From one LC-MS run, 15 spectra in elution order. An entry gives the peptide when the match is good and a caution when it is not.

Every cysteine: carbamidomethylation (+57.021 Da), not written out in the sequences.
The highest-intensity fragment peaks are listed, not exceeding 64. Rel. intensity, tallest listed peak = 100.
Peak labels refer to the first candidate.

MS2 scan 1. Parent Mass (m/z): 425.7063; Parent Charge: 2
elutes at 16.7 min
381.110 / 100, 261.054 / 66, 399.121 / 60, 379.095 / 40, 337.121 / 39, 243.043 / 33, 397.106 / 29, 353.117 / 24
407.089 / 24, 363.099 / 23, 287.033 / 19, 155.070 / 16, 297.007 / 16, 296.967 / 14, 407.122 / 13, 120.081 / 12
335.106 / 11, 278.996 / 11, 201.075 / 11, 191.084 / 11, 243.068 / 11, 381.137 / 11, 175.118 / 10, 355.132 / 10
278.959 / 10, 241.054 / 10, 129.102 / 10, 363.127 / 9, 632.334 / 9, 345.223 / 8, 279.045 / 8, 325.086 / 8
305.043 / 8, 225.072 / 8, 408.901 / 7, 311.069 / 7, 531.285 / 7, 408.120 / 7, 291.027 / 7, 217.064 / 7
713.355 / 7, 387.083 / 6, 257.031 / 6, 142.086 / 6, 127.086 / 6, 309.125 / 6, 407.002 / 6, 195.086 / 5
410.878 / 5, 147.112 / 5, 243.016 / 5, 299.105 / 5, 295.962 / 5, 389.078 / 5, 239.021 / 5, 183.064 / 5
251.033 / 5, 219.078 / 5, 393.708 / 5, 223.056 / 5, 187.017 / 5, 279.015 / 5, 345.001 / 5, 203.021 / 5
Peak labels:
- 175.118: y1
- 191.084: a2
- 219.078: b2
- 345.223: y3
- 393.708: precursor-CH4SO²⁺
- 531.285: y5
- 632.334: y6
Ranked matches:
1. M[Oxidation]ATADGLR - tentative

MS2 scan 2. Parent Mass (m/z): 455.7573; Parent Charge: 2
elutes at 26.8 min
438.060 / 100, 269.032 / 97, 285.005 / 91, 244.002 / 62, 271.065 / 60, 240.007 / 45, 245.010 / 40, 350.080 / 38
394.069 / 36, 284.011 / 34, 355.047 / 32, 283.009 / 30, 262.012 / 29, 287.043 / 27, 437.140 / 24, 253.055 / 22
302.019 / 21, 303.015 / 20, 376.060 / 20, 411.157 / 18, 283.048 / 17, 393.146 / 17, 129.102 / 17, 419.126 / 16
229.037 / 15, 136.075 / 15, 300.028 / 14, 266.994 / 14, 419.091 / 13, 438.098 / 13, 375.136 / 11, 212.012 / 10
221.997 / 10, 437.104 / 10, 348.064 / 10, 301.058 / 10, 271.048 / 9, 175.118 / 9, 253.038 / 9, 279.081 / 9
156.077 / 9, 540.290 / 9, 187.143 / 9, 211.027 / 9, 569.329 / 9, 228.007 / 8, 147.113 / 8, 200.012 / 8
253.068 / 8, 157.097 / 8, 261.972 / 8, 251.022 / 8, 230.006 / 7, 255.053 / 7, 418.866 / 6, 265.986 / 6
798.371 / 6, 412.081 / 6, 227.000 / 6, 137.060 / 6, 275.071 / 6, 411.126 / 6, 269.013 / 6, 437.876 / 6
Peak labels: no assignments
Ranked matches: no confident match

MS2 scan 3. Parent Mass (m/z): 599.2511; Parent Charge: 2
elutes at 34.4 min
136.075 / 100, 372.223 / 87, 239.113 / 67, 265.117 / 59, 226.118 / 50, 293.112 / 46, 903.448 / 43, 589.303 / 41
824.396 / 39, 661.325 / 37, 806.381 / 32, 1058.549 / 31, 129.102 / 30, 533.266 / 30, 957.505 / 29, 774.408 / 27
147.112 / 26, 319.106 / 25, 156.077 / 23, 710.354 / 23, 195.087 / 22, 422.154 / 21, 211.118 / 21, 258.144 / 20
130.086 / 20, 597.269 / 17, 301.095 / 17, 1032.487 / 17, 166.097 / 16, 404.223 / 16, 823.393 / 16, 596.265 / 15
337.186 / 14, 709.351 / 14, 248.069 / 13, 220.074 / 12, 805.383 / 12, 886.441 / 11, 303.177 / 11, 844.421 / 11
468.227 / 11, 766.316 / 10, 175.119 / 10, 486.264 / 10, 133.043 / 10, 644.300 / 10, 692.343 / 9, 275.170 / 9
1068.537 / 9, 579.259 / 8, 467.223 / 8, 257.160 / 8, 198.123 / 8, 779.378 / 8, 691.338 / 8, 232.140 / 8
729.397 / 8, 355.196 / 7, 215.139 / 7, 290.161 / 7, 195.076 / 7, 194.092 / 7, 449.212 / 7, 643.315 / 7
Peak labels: no assignments
Ranked matches: none found

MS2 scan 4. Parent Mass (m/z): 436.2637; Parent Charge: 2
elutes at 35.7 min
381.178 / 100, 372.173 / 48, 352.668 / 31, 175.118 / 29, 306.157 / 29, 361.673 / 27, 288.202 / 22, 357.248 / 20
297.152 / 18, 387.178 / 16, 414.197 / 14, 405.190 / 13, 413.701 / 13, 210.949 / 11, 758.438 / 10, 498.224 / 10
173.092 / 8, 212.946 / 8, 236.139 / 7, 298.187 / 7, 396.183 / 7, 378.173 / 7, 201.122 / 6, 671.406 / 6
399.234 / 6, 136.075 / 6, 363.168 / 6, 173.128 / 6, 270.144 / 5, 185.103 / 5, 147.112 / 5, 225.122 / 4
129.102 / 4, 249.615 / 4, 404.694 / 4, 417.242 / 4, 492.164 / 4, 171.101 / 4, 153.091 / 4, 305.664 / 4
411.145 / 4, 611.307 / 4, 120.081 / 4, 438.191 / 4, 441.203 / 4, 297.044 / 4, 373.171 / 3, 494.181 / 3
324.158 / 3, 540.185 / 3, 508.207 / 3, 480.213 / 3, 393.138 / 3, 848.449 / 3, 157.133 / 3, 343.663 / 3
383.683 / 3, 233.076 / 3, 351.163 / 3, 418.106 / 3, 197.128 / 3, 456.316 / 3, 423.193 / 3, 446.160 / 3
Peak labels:
- 129.102: y1-H2O
- 147.112: y1
- 173.128: a2
- 201.122: b2
- 270.144: b3-H2O
- 357.248: y3
- 456.316: y4
- 671.406: y6
- 758.438: y7
Ranked matches:
1. LSSQVPLK - leaning

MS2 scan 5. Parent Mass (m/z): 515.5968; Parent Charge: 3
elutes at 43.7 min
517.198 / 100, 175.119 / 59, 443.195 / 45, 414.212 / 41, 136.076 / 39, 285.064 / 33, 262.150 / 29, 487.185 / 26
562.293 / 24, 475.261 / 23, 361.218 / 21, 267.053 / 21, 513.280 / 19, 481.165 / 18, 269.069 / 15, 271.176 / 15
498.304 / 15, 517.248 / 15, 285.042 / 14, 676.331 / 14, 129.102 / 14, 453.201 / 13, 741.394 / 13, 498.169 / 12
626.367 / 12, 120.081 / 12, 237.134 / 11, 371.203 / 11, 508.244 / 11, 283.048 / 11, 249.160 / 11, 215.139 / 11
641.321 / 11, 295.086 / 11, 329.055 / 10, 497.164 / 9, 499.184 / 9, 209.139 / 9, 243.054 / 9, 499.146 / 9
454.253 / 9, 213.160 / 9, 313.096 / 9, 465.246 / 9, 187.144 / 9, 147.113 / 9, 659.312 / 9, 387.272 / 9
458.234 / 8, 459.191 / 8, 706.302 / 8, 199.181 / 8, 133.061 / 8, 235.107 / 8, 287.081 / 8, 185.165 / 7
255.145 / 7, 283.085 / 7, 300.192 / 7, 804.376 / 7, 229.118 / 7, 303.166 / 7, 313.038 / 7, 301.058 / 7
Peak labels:
- 136.076: Imm-Y
- 175.119: y1
- 249.160: a2
- 262.150: y2
- 361.218: y3
- 371.203: b6²⁺
- 414.212: b3
- 458.234: y4-NH3
- 465.246: int. HVLD
- 475.261: y4
- 508.244: y9-NH3²⁺
- 513.280: b4
- 562.293: y5
- 626.367: b5
- 659.312: y6-NH3
- 676.331: y6
- 741.394: b6
Ranked matches:
1. YIHVLDQNSNVSR - confident

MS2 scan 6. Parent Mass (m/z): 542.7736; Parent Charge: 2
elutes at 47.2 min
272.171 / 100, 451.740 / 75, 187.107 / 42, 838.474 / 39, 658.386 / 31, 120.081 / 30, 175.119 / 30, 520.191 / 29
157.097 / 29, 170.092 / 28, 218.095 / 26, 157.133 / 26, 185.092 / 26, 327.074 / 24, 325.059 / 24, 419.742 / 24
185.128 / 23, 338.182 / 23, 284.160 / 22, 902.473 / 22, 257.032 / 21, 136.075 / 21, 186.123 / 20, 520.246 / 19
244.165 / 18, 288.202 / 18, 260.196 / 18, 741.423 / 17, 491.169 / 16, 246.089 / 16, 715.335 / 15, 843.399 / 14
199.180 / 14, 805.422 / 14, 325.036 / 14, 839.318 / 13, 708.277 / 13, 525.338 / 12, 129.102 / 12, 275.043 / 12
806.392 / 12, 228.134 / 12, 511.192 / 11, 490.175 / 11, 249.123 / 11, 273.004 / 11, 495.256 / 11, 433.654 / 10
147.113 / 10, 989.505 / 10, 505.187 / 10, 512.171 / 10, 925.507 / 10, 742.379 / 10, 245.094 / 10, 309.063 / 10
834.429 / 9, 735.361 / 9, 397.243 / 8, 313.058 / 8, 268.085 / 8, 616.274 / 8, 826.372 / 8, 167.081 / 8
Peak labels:
- 136.075: Imm-Y
- 175.119: y1
- 338.182: y2
- 616.274: y4
- 715.335: y5
- 826.372: y6-NH3
- 843.399: y6
Ranked matches:
1. AAVQVYDYR - fairly confident

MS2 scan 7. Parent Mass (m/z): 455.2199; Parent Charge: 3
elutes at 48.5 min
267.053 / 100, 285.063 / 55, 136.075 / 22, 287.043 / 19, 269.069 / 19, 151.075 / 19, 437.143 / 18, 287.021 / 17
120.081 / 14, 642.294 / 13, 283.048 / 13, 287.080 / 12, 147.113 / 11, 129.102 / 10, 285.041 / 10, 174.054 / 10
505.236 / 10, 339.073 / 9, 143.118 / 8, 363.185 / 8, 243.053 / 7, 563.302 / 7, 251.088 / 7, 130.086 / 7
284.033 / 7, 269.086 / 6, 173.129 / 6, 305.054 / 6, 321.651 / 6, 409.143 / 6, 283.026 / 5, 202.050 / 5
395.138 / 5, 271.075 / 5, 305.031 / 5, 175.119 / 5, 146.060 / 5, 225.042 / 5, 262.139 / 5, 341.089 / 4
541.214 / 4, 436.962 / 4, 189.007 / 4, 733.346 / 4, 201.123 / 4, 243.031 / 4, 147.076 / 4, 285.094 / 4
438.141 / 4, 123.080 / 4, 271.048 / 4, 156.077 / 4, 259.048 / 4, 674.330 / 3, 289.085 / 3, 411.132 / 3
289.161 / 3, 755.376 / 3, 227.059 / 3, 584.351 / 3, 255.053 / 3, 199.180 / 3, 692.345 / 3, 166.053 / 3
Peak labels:
- 129.102: y1-H2O
- 130.086: y1-NH3
- 136.075: Imm-Y
- 147.113: y1
- 262.139: y2
- 363.185: y3
- 541.214: b5-H2O
- 563.302: y5
- 674.330: y6-H2O
- 692.345: y6
Ranked matches:
1. GNHSYLESLTDK - fairly confident

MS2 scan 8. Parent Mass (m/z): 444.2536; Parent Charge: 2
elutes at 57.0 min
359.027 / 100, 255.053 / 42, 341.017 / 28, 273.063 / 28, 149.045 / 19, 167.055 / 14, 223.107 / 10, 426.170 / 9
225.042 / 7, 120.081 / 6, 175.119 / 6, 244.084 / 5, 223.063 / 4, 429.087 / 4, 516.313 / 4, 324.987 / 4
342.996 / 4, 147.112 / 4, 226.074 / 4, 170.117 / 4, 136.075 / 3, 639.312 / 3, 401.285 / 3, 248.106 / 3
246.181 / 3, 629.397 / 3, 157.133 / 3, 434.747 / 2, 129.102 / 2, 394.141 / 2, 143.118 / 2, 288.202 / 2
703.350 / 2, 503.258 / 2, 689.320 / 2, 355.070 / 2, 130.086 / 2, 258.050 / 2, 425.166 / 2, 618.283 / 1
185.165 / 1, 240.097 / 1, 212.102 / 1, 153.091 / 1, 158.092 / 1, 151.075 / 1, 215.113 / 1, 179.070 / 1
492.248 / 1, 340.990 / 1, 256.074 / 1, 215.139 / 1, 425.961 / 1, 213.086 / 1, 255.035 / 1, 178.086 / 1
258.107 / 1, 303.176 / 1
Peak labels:
- 158.092: y1-NH3
- 175.119: y1
- 240.097: b2-H2O
- 258.107: b2
- 288.202: y2
- 401.285: y3
- 434.747: precursor-H2O²⁺
- 516.313: y4
- 629.397: y5
Ranked matches:
1. QEIDILR selected as M+1 - leaning

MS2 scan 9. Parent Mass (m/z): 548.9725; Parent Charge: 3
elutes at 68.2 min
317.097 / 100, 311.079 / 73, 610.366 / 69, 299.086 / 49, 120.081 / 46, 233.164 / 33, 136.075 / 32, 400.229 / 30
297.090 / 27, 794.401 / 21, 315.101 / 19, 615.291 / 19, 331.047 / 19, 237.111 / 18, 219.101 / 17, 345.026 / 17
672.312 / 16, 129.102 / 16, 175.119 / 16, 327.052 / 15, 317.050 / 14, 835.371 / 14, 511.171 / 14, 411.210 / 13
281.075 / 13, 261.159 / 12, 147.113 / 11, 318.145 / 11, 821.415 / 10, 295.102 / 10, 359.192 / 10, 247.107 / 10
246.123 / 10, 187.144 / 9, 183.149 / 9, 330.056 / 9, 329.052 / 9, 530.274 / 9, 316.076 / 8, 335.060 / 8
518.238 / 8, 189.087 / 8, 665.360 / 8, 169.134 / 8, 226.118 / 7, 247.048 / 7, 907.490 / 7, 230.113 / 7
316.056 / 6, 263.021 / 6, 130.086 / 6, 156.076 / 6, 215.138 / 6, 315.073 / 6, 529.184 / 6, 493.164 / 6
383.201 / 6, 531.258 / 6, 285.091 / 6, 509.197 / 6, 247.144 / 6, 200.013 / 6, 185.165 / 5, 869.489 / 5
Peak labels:
- 175.119: y1
- 187.144: a2
- 215.138: b2
- 383.201: y3-NH3
- 400.229: y3
- 610.366: y5
- 665.360: b6
- 794.401: b7
- 907.490: b8
Ranked matches:
1. TLAHLEELQPLPQR - confident

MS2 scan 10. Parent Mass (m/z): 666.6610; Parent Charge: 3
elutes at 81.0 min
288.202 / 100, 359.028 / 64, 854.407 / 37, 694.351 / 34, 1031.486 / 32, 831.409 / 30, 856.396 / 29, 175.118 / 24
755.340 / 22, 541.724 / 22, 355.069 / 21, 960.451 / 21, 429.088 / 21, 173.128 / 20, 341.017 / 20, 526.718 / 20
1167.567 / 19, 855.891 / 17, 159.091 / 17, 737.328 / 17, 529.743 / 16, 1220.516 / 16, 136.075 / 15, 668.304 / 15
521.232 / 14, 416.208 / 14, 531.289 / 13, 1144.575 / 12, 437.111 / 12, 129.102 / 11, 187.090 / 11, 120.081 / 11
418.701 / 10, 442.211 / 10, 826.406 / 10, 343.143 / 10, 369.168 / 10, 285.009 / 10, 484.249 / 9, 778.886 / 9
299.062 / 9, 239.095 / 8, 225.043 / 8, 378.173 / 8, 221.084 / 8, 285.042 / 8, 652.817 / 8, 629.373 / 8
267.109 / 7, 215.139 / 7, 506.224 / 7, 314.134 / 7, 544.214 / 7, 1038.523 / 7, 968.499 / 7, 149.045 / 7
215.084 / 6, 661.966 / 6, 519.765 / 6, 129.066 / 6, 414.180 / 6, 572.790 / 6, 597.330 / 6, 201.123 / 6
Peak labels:
- 136.075: Imm-Y
- 175.118: y1
- 267.109: int. EH
- 288.202: y2
- 416.208: y6²⁺
- 442.211: b4-H2O
- 531.289: y4
- 544.214: int. HYQD
- 572.790: y9²⁺
- 652.817: b12²⁺
- 668.304: b6-H2O
- 694.351: y5
- 737.328: b7-H2O
- 755.340: b7
- 826.406: a8
- 831.409: y6
- 854.407: b8
- 855.891: b15²⁺
- 856.396: b15²⁺ M+1
- 960.451: y7
- 1031.486: y8
- 1038.523: b10
- 1144.575: y9
- 1167.567: b11
Ranked matches:
1. M[Oxidation]LQAPES[Dehydrated]VLAEHYQDLR - doubtful
2. M[Oxidation]LQAPE[Dehydrated]SVLAEHYQDLR - doubtful

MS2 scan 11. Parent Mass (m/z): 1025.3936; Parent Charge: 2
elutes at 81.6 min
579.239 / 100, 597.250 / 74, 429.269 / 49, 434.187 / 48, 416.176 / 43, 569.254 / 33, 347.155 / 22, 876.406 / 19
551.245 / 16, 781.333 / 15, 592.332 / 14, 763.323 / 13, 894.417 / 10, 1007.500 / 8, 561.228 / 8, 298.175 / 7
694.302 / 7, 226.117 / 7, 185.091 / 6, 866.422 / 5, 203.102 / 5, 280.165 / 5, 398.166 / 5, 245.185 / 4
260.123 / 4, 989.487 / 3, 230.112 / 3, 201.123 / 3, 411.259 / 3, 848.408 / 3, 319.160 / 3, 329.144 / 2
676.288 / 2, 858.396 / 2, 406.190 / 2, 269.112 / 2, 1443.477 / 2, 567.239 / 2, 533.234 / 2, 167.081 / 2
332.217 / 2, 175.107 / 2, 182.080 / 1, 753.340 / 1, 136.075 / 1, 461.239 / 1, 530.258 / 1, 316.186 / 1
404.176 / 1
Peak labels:
- 136.075: Imm-Y
- 182.080: y1
- 230.112: b2
- 269.112: y2
- 1443.477: b12
Ranked matches:
1. TQTDFNDM[Oxidation]EDDDPQISY - tentative

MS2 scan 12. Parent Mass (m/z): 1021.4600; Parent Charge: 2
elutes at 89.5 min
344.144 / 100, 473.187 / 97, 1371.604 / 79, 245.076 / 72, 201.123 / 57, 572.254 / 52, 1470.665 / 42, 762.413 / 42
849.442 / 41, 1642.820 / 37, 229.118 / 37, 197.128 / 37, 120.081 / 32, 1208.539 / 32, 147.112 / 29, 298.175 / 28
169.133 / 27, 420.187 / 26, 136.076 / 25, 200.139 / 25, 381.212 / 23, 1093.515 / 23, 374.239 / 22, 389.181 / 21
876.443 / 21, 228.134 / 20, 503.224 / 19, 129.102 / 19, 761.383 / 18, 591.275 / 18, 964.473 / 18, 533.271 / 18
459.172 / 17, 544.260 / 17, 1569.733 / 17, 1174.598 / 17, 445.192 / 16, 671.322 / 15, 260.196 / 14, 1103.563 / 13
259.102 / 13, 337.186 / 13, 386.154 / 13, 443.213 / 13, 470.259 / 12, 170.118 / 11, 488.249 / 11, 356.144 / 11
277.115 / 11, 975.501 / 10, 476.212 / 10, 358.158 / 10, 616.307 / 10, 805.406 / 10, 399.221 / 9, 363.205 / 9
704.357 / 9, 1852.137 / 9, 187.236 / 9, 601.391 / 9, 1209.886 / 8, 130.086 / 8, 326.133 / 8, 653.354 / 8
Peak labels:
- 129.102: y1-H2O
- 130.086: y1-NH3
- 136.076: Imm-Y
- 147.112: y1
- 200.139: int. NI-CO
- 201.123: a2
- 228.134: int. NI
- 229.118: b2
- 245.076: int. DE
- 260.196: y2
- 326.133: b3-H2O
- 344.144: b3
- 358.158: int. IDE
- 374.239: y3
- 389.181: int. PYQ
- 443.213: int. DEVV
- 445.192: a4
- 473.187: b4
- 476.212: int. SPYQ
- 503.224: int. PYQN
- 544.260: a5
- 572.254: b5
- 616.307: int. PYQNI
- 671.322: b6
- 762.413: y6
- 849.442: y7
- 964.473: y8
- 1093.515: y9
- 1208.539: y10
- 1371.604: y11
- 1470.665: y12
- 1569.733: y13
Ranked matches:
1. DIDEVVYDEDSPYQNIK - confident

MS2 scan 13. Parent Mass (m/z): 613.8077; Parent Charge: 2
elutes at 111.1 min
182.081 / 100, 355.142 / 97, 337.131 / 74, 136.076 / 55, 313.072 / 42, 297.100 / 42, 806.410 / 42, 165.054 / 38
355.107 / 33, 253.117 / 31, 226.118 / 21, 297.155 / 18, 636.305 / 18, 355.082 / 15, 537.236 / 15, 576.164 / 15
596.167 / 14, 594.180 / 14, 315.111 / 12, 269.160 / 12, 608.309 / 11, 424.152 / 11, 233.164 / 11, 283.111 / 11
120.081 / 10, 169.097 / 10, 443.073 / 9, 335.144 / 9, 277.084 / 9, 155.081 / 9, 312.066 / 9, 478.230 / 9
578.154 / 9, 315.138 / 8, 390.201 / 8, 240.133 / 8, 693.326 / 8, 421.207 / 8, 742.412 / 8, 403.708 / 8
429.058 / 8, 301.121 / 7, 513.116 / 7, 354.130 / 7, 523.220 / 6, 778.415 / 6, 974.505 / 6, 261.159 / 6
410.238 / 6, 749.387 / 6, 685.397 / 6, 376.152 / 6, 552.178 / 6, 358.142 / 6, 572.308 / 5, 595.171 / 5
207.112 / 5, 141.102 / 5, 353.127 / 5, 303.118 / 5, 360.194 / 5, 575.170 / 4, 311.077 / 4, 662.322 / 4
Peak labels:
- 120.081: Imm-F
- 136.076: Imm-Y
- 182.081: y1
- 226.118: int. GPA
- 233.164: a2
- 240.133: int. PAA
- 253.117: y2
- 261.159: b2
- 297.155: int. GPAA
- 358.142: int. EM[Oxidation]V-H2O
- 360.194: int. M[Oxidation]VL
- 376.152: int. EM[Oxidation]V
- 390.201: b3
- 421.207: y4
- 424.152: int. FEM[Oxidation]
- 478.230: y5
- 523.220: int. FEM[Oxidation]V
- 537.236: b4
- 572.308: b5-CH4SO
- 608.309: a5
- 636.305: b5
- 742.412: b7-CH4SO
- 749.387: b6
- 778.415: a7
- 806.410: b7
- 974.505: b9
Ranked matches:
1. LFEM[Oxidation]VLGPAAY - confident

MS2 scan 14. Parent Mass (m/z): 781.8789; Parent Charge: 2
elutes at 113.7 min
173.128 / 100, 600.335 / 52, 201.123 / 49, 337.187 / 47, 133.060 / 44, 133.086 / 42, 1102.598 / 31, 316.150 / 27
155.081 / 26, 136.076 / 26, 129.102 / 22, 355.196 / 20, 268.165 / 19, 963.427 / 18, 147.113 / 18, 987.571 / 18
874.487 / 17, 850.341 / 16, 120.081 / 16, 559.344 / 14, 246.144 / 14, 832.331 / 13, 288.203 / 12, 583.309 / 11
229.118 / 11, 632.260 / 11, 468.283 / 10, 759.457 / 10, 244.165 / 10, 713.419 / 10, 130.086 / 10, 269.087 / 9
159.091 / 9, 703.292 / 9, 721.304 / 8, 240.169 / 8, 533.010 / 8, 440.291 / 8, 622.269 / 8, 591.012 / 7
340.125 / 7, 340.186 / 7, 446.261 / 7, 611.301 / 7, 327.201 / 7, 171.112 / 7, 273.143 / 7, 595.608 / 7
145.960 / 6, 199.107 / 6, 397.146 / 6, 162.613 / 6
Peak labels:
- 133.060: y1
- 229.118: y2-NH3
- 246.144: y2
- 268.165: int. IPG
- 316.150: y3-NH3
- 340.186: int. EIP
- 355.196: int. PGLS
- 446.261: y4
- 468.283: int. PGLSI
- 583.309: y6-NH3
- 600.335: y6
- 703.292: b8-H2O
- 713.419: y7
- 721.304: b8
- 832.331: b9-H2O
- 850.341: b9
- 963.427: b10
Ranked matches:
1. SMM[Oxidation]GGGLAEIPGLSIN - tentative
2. SM[Oxidation]MGGGLAEIPGLSIN - tentative

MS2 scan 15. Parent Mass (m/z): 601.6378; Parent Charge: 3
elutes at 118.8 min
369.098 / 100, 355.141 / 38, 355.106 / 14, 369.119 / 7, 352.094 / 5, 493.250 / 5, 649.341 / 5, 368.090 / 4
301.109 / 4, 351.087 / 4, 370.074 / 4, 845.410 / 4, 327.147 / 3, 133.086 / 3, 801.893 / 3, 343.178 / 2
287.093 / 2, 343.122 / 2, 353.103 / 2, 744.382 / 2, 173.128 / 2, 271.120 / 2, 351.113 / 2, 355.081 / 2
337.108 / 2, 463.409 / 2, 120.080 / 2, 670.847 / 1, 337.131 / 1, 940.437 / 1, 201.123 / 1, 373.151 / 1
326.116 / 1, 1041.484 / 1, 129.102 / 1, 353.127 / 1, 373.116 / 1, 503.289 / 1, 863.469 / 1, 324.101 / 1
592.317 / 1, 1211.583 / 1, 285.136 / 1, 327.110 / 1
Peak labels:
- 120.080: Imm-F
- 173.128: a2
- 201.123: b2
- 493.250: y5
- 592.317: y6
- 649.341: y7
- 670.847: y13²⁺
- 744.382: y14²⁺
- 801.893: y15²⁺
- 845.410: y16²⁺
- 863.469: y9
- 940.437: b8
- 1041.484: b9
- 1211.583: b11
Ranked matches:
1. LSDFNIIDTLGVGGFGR plus a sodium ion in place of a proton (+21.982 Da), site not determined - tentative

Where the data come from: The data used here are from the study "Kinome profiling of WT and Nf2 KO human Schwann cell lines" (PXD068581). The analysed material came from Homo sapiens. Kinome profiling of an immortalized human Schwann cell line (02.3 2lambda) comparing a control line with three NF2 knockout clones generated by CRISPR-Cas9, to find kinases altered by NF2 loss in schwannoma models. Kinases were enriched by multiplexed inhibitor beads and measured by LC-MS/MS. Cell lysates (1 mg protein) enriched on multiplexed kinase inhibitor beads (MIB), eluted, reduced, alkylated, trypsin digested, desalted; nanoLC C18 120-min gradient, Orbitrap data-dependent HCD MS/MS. The sample: strain: hTERT ipn02.3 2lambda Schwann cell line; material: cultured Schwann cells; genotype: NF2 knockout; clone: NF2 knockout clone 3; medium: DMEM with 10% fetal bovine serum; extract: multiplexed kinase inhibitor bead (MIB) enrichment. Protease used: trypsin. Instrument: Q Exactive HF; fragmentation: HCD.